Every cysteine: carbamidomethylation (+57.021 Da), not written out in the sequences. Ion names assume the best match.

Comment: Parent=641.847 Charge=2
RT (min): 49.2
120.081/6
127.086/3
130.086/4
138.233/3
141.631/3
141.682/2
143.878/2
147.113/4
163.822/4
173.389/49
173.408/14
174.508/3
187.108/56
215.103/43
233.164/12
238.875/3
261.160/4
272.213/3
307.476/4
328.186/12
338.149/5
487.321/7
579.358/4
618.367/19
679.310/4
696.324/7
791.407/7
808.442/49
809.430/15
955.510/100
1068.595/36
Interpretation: not identified

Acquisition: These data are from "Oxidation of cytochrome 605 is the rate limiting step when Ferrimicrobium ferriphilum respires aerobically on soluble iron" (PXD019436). Species: Ferrimicrobium acidiphilum DSM 19497. Sample details: run type: fraction series; strain: DSM 19497; material: cells; fraction: basic reverse phase fraction 07. Proteins were subjected to digestion with trypsin. Acquired on Orbitrap Fusion with HCD.